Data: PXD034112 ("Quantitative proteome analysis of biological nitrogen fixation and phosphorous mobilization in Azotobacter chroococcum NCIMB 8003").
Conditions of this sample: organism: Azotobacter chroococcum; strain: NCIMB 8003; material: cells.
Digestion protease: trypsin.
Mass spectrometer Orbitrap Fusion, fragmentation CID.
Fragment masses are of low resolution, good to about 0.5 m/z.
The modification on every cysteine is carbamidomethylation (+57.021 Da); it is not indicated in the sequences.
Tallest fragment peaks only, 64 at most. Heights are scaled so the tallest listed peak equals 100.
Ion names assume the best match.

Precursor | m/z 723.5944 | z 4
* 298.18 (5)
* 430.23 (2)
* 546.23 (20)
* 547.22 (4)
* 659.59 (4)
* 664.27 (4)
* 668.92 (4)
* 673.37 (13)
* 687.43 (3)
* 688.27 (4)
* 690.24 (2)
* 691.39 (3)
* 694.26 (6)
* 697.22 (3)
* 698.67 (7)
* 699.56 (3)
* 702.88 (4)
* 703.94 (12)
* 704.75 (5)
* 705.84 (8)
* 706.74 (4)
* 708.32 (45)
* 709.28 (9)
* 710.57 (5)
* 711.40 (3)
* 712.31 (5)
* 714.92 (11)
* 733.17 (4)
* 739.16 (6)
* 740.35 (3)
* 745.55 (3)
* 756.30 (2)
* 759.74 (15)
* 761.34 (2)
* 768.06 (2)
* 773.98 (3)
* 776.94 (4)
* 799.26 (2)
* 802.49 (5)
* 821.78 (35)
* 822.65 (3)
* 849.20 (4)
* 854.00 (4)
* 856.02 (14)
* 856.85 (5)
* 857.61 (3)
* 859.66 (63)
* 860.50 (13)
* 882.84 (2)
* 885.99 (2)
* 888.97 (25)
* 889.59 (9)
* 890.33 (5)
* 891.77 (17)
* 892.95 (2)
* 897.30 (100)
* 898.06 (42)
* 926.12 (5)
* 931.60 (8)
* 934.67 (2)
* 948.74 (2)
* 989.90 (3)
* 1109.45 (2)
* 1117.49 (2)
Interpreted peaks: 897.30 = y_24^3+, 859.66 = y_23^3+, 821.78 = y_22^3+, 546.23 = y_4, 759.74 = y_20^3+, 673.37 = b_7, 298.18 = b_3-18, 547.22 = y_4 isotope, 430.23 = b_4
Top hit: TTLNGEGLQHEDGHSHIM[Oxidation]ASTIPNCR
ID confidence: almost certain
PTMs: oxidation on M18 | Formula: C117H187N39O43S2 | Theoretical neutral mass: 2890.3086 Da | Precursor mass error: +13.8 ppm | Matched intensity: 41% | Bond coverage: 6 of 25 | Order taken from the database: G5-E6, L8-I22, P23-R26